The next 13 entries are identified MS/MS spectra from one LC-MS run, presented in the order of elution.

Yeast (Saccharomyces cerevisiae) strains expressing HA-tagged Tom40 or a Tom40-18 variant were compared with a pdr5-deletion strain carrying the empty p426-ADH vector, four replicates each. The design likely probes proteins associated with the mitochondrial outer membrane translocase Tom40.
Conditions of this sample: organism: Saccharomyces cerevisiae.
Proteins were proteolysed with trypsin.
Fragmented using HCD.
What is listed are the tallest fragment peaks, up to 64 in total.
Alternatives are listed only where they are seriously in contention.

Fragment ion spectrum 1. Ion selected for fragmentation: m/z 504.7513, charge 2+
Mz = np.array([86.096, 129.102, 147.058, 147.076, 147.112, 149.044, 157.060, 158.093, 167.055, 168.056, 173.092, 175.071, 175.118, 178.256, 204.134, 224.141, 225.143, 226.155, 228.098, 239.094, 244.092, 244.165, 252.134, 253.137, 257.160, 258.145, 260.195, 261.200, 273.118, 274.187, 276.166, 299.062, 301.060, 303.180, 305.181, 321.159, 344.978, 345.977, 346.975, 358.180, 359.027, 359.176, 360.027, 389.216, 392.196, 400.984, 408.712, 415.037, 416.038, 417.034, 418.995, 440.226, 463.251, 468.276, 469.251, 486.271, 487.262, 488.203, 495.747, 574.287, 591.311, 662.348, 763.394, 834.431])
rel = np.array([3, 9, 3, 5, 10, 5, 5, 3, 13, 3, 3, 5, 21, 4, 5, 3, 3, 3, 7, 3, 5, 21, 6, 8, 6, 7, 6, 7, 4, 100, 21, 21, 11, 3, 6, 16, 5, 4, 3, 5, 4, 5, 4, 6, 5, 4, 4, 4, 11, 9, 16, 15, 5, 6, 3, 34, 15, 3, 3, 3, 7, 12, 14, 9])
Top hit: SSATAQSATGK
How sure: 0.99
Formula: C39H69N13O18
Calculated mass: 1007.4884 Da
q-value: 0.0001
Neutral mass: 1007.488 Da
Interpreted peaks: 129.10 is y_1-H2O+ | 147.08 is a_2+ | 147.11 is y_1+ | 157.06 is b_2-H2O+ | 175.07 is b_2+ | 204.13 is y_2+ | 228.10 is b_3-H2O+ | 305.18 is y_3+ | 408.71 is y_9-H2O++ | 463.25 is y_5+ | 495.75 is p-H2O++ | 574.29 is y_6-NH3+ | 591.31 is y_6+ | 662.35 is y_7+ | 763.39 is y_8+ | 834.43 is y_9+

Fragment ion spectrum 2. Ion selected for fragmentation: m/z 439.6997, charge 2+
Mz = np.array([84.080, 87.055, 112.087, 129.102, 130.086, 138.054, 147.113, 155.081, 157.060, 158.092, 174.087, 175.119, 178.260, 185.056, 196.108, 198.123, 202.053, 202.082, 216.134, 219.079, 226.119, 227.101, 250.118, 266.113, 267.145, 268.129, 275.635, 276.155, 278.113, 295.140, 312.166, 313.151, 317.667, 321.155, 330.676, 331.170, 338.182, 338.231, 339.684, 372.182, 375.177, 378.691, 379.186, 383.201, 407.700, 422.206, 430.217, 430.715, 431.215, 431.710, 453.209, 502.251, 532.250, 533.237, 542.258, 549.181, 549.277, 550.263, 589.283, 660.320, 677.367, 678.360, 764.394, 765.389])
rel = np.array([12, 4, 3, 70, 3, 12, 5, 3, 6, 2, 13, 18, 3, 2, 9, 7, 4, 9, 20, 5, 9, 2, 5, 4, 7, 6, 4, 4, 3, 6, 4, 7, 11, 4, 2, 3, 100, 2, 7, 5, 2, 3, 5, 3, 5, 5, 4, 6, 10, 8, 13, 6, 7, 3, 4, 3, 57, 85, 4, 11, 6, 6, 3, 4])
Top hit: AM(+15.99)ASPEEK
How sure: 0.90
Formula: C35H59N9O15S
Calculated mass: 877.3851 Da
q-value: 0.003
Neutral mass: 877.385 Da
Interpreted peaks: 84.08 is imm(K-NH3) | 129.10 is y_1-H2O+ | 130.09 is y_1-NH3+ | 147.11 is y_1+ | 155.08 is b_2-CH4SO+ | 219.08 is b_2+ | 226.12 is b_3-CH4SO+ | 276.16 is y_2+ | 313.15 is b_4-CH4SO+ | 407.70 is p-CH4SO++ | 502.25 is y_4+ | 589.28 is y_5+ | 660.32 is y_6+

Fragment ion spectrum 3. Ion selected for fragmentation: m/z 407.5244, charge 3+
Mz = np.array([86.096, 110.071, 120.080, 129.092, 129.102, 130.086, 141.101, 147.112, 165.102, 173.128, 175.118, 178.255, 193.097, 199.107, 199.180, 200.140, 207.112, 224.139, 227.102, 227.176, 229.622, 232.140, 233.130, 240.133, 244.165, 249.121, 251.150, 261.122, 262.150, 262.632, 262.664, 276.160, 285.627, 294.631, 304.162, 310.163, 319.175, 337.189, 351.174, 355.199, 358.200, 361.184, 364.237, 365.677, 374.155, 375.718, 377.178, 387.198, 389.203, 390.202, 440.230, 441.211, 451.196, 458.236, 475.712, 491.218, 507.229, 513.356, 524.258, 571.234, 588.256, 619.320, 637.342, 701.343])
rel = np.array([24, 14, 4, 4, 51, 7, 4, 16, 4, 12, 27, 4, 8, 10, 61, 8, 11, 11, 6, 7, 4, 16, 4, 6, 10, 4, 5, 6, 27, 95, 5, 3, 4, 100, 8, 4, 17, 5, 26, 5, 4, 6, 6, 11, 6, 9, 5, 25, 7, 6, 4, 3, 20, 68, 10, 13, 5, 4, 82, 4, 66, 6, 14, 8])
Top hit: NRSDEKNDSR
How sure: 0.90
Formula: C45H77N19O21
Calculated mass: 1219.5541 Da
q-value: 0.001
Neutral mass: 1219.551 Da
Interpreted peaks: 175.12 is y_1+ | 262.15 is y_2+ | 310.16 is y_5++ | 365.68 is b_6++ | 377.18 is y_3+ | 475.71 is y_8++ | 491.22 is y_4+ | 619.32 is y_5+

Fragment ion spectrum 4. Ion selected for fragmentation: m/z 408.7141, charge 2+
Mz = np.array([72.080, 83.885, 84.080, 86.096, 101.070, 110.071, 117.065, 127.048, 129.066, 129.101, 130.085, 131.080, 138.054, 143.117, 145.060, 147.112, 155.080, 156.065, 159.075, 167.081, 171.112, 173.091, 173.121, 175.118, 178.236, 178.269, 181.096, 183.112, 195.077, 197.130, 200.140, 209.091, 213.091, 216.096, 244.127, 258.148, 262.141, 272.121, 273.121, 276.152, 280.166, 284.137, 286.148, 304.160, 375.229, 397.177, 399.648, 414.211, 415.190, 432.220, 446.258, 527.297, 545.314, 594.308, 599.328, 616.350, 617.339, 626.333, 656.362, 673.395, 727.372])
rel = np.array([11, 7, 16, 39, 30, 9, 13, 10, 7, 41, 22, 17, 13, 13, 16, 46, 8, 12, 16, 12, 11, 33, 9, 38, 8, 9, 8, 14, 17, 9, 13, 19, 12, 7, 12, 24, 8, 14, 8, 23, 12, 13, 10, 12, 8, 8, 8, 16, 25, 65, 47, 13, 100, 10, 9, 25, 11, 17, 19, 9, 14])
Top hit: EAALQER
How sure: 0.90
Formula: C33H57N11O13
Calculated mass: 815.4137 Da
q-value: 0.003
Neutral mass: 815.414 Da
Interpreted peaks: 86.10 is imm(L/I) | 101.07 is imm(Q) | 173.09 is a_2+ | 175.12 is y_1+ | 244.13 is a_3+ | 272.12 is b_3+ | 286.15 is y_2-H2O+ | 304.16 is y_2+ | 414.21 is y_3-H2O+ | 415.19 is y_3-NH3+ | 432.22 is y_3+ | 527.30 is y_4-H2O+ | 545.31 is y_4+ | 616.35 is y_5+

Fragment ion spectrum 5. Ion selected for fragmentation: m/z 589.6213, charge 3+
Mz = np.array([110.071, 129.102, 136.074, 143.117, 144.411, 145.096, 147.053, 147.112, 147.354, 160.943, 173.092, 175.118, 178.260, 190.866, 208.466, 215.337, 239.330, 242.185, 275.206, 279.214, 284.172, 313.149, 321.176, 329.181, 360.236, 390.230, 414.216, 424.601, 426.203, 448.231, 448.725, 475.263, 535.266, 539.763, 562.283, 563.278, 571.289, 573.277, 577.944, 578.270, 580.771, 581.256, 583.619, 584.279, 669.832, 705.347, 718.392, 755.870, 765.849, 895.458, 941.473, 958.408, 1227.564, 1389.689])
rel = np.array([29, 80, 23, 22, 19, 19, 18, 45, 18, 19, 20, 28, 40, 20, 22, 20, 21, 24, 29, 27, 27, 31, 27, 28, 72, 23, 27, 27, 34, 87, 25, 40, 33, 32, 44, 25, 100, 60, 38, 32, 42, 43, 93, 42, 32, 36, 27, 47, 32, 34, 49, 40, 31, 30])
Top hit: QQTAM(+15.99)IHESLQAEHK
How sure: 0.99
Formula: C73H119N23O26S
Calculated mass: 1765.8417 Da
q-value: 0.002
Neutral mass: 1765.842 Da
Interpreted peaks: 110.07 is imm(H) | 129.10 is y_1-H2O+ | 147.11 is y_1+ | 284.17 is y_2+ | 329.18 is int(SLQ) | 539.76 is y_9++ | 578.27 is b_10++ | 583.62 is p-H2O+++ | 669.83 is y_11++ | 705.35 is y_12++ | 755.87 is y_13++ | 941.47 is y_8+

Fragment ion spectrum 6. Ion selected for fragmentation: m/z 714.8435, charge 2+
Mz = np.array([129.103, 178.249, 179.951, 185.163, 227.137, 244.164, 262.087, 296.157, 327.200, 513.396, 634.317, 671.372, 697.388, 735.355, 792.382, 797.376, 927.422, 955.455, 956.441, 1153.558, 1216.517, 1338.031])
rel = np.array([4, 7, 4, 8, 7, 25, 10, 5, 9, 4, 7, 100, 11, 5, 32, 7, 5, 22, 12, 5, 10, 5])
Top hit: IVNM(+15.99)YGTTETQR
How sure: 0.99
Formula: C59H97N17O22S
Calculated mass: 1427.6715 Da
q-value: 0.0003
Neutral mass: 1427.672 Da
Interpreted peaks: 185.16 is a_2+ | 327.20 is b_3+ | 634.32 is y_5+ | 735.36 is y_6+ | 792.38 is y_7+ | 955.46 is y_8+ | 1216.52 is y_10+

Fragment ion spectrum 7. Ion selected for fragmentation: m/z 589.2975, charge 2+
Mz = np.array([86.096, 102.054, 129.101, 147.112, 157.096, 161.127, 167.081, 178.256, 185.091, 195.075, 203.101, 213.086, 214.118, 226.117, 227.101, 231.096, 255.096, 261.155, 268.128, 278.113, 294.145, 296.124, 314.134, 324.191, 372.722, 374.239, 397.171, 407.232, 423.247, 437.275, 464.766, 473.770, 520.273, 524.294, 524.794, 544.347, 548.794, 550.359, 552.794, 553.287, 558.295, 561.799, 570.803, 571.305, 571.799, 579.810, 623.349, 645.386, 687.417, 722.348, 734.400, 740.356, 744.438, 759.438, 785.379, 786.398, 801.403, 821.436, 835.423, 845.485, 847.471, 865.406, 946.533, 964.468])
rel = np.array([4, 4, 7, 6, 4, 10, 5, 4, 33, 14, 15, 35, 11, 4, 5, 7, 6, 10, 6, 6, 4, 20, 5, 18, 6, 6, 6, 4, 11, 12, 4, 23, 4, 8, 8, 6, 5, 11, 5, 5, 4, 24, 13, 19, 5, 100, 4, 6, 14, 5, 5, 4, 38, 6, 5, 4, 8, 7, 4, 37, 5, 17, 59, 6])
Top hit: GGVVSQDQLM(+15.99)K
How sure: 0.90
Formula: C48H84N14O18S
Calculated mass: 1176.5809 Da
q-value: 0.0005
Neutral mass: 1176.580 Da
Interpreted peaks: 86.10 is imm(L/I) | 129.10 is y_1-H2O+ | 147.11 is y_1+ | 214.12 is b_3+ | 294.15 is y_2+ | 407.23 is y_3+ | 801.40 is y_7-CH4SO+ | 865.41 is y_7+ | 964.47 is y_8+

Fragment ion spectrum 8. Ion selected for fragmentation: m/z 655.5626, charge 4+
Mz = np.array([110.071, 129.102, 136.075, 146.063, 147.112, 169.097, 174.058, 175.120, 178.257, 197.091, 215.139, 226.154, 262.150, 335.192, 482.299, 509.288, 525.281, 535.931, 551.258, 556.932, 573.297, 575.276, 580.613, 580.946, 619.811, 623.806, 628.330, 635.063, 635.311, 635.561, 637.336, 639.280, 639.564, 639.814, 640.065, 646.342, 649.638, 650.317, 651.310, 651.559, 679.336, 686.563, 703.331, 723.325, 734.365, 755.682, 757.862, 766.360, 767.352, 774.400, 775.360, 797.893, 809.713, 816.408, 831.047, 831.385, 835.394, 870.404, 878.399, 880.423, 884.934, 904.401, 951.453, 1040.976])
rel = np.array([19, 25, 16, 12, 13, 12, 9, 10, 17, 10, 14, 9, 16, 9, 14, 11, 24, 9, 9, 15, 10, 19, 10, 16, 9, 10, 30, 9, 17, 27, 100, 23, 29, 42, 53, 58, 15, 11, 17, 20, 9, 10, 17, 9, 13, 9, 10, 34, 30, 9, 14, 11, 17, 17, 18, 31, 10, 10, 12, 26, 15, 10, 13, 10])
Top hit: KPEAFSDEM(+15.99)RPVQHALQTM(+15.99)ESR
How sure: 0.99
Formula: C109H175N33O38S2
Calculated mass: 2618.2217 Da
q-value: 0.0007
Neutral mass: 2618.221 Da
Interpreted peaks: 110.07 is imm(H) | 169.10 is b_3-H2O++ | 175.12 is y_1+ | 226.15 is b_2+ | 262.15 is y_2+ | 556.93 is b_14+++ | 573.30 is b_5+ | 575.28 is y_5-CH4SO+ | 580.61 is b_15+++ | 580.95 is b_15+++ isotope | 639.28 is y_5+ | 639.56 is p-CH4SO++++ | 639.81 is p-CH4SO++++ isotope | 640.07 is p-CH4SO++++ 2nd isotope | 651.31 is p-NH3++++ | 651.56 is p-NH3++++ isotope | 703.33 is y_6-CH4SO+ | 755.68 is y_19+++ | 766.36 is b_13++ | 775.36 is b_7+ | 831.05 is y_21+++ | 831.39 is y_21+++ isotope | 870.40 is b_15++ | 880.42 is y_7+ | 904.40 is b_8+ | 951.45 is y_8+

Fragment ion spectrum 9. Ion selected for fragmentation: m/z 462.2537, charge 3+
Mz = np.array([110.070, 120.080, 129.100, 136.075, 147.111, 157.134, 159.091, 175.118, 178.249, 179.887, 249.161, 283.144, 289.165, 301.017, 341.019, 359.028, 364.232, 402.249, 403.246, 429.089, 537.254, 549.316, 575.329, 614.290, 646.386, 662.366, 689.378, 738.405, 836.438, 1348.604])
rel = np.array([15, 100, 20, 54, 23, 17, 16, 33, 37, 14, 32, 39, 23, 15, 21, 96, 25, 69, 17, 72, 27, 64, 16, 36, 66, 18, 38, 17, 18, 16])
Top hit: ILHPNNFFLNR
How sure: 0.99
Formula: C65H97N19O15
Calculated mass: 1383.7412 Da
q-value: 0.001
Neutral mass: 1383.739 Da
Interpreted peaks: 110.07 is imm(H) | 120.08 is imm(F) | 175.12 is y_1+ | 289.17 is y_2+ | 364.23 is b_3+ | 402.25 is y_3+ | 549.32 is y_4+ | 575.33 is b_5+ | 689.38 is b_6+ | 836.44 is b_7+

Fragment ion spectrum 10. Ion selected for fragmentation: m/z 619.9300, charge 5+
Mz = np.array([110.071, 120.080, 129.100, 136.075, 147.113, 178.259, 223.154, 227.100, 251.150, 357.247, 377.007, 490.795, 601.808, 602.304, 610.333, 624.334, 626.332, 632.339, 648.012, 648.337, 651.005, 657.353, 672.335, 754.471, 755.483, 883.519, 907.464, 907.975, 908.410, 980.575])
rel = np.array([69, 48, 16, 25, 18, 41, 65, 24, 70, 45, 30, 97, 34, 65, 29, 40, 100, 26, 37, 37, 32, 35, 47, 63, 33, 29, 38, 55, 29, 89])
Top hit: HIFLDVRPSHHYEISHFPEAVNIPIK
How sure: 0.90
Formula: C145H215N39O37
Calculated mass: 3094.6141 Da
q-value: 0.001
Neutral mass: 3094.614 Da
Interpreted peaks: 110.07 is imm(H) | 120.08 is imm(F) | 136.08 is imm(Y) | 147.11 is y_1+ | 223.15 is a_2+ | 227.10 is int(PE) | 251.15 is b_2+ | 357.25 is y_3+ | 490.80 is y_9++ | 624.33 is y_11-NH3++ | 626.33 is b_5+ | 754.47 is y_7+ | 883.52 is y_8+ | 907.46 is b_15-H2O++ | 980.58 is y_9+

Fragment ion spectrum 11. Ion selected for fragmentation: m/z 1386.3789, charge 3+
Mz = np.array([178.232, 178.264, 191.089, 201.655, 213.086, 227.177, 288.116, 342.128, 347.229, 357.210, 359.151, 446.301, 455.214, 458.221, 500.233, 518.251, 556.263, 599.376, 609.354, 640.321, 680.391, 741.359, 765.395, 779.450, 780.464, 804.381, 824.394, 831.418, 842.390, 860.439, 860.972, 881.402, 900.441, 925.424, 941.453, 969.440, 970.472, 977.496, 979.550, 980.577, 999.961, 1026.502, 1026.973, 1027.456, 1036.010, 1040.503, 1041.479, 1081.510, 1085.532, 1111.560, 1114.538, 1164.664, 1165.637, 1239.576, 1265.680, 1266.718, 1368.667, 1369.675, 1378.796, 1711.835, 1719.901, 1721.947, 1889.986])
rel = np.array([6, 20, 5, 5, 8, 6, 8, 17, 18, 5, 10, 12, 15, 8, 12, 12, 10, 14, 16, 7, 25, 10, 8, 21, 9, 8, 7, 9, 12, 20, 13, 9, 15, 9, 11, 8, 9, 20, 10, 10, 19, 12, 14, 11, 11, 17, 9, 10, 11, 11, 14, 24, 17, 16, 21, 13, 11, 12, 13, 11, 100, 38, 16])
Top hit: LSTSEIEASISNHENVSEAAVVGIPDELTGQTVVAYVSLK
How sure: 0.90
Formula: C180H294N46O66
Calculated mass: 4156.1063 Da
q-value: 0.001
Neutral mass: 4156.115 Da
Interpreted peaks: 342.13 is int(PDE) | 347.23 is y_3+ | 446.30 is y_4+ | 455.21 is int(IPDE) | 500.23 is b_5-H2O+ | 518.25 is b_5+ | 556.26 is int(PDELT) | 609.35 is y_5+ | 680.39 is y_6+ | 831.42 is b_8+ | 900.44 is b_9-H2O+ | 999.96 is b_19++ | 1026.97 is b_20-NH3++ | 1164.66 is y_11+ | 1369.68 is b_13+ | 1378.80 is y_13+ | 1711.84 is b_16+ | 1719.90 is y_16+ | 1889.99 is y_18+

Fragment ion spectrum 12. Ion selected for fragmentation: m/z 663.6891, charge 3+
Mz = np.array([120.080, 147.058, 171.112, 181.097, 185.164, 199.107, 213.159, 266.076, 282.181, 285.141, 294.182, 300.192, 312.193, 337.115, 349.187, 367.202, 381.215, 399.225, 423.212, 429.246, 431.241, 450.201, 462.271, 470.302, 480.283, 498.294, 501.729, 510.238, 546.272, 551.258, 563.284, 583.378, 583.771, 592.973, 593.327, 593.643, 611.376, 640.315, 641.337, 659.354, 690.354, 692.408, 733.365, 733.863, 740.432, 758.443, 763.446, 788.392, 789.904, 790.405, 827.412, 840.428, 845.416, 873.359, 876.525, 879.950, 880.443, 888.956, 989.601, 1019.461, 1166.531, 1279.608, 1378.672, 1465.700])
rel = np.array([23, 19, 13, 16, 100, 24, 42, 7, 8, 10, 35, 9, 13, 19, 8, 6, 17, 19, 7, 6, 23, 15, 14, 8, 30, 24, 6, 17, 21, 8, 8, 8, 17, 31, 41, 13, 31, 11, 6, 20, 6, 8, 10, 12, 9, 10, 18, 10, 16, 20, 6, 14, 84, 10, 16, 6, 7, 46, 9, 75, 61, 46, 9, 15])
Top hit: VLPTLSVLFC[+71.0371]GEIDHFK
How sure: 0.90
Neutral mass: 1988.045 Da
Interpreted peaks: 120.08 is imm(F) | 171.11 is int(PT-CO) | 181.10 is int(PT-H2O) | 185.16 is a_2+ | 199.11 is int(PT) | 213.16 is b_2+ | 282.18 is int(LSV-H2O) | 294.18 is y_2+ | 300.19 is int(LSV) | 312.19 is int(LPT) | 399.23 is int(PTLS) | 423.21 is y_7++ | 431.24 is y_3+ | 498.29 is int(PTLSV) | 501.73 is y_8-NH3++ | 510.24 is y_8++ | 546.27 is y_4+ | 583.38 is a_6+ | 583.77 is y_9++ | 592.97 is y_15+++ | 611.38 is b_6+ | 640.32 is y_10++ | 641.34 is y_5-H2O+ | 659.35 is y_5+ | 733.37 is y_12++ | 733.86 is y_12++ isotope | 788.39 is y_6+ | 789.90 is y_13++ | 790.41 is y_13++ isotope | 827.41 is y_7-H2O+ | 840.43 is y_14++ | 845.42 is y_7+ | 879.95 is y_15-H2O++ | 880.44 is y_15-NH3++ | 888.96 is y_15++ | 1019.46 is y_8+ | 1166.53 is y_9+ | 1279.61 is y_10+ | 1378.67 is y_11+ | 1465.70 is y_12+

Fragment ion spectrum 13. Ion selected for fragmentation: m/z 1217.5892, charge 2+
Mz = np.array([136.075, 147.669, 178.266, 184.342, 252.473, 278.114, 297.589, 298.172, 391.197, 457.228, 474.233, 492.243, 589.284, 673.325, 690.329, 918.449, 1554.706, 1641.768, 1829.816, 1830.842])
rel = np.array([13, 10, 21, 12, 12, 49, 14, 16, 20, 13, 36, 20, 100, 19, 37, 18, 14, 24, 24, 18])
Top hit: YNLTISTSFDNFLDLTPSEEK
How sure: 0.90
Formula: C109H164N24O39
Calculated mass: 2433.1588 Da
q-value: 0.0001
Neutral mass: 2433.164 Da
Interpreted peaks: 136.08 is imm(Y) | 278.11 is b_2+ | 391.20 is b_3+ | 474.23 is b_4-H2O+ | 492.24 is b_4+ | 589.28 is y_5+ | 690.33 is y_6+ | 918.45 is y_8+ | 1554.71 is y_13+ | 1641.77 is y_14+ | 1829.82 is y_16+